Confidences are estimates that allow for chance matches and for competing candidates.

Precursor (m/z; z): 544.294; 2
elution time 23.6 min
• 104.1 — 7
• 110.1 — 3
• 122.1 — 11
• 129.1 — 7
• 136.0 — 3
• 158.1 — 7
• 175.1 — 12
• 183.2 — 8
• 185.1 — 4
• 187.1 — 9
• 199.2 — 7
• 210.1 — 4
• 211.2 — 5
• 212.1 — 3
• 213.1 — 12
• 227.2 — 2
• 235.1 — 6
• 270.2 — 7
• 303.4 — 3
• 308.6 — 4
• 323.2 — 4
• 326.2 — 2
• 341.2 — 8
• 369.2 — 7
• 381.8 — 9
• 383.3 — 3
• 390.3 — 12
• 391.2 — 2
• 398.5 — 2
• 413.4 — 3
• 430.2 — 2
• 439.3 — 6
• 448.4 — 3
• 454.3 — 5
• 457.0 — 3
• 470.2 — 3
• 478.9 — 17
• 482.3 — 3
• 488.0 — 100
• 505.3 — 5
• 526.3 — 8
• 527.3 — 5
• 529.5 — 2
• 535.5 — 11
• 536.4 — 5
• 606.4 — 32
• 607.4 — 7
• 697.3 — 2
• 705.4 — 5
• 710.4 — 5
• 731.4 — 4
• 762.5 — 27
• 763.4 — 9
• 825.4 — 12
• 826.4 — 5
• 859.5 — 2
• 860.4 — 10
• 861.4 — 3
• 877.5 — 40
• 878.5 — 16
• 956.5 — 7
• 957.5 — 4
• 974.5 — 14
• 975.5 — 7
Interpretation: LPDGVTDSKR
How sure: almost certain
Formula: C45H78N14O17
Theoretical neutral mass: 1086.5669 Da
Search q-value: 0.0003
Source protein: REH2 DRSM domain-containing protein (Tb03.26J7.370, Q580M1)
Residues the ladder does not order: S8-K9
Interpreted peaks: 175.1: y1 | 390.3: y3 | 505.3: y4 | 606.4: y5 | 705.4: y6 | 762.5: y7 | 381.8: y7(2+) | 877.5: y8 | 439.3: y8(2+) | 974.5: y9 | 488.0: y9(2+) | 211.2: b2 | 326.2: b3 | 383.3: b4 | 482.3: b5 | 158.1: y1-17 | 859.5: y8-18 | 860.4: y8-17 | 956.5: y9-18 | 478.9: y9-18(2+) | 183.2: a2 | 454.3: a5 | 535.5: precursor-18(2+) | 391.2: y3 iso1 | 607.4: y5 iso1 | 763.4: y7 iso1 | 861.4: y8-17 iso1 | 878.5: y8 iso1 | 975.5: y9 iso1

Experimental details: The sample originates from Trypanosoma brucei. The sample: strain: procyclic form 29-13; material: mitochondrial extract; extract: streptavidin pulldown of biotinylated proteins; genotype: RESC6-TurboID, RESC14 RNAi. The sample was digested using trypsin. Fragmentation by HCD; spectra measured on Orbitrap Fusion Lumos. Low-resolution MS/MS; allow 0.5 m/z on fragment masses.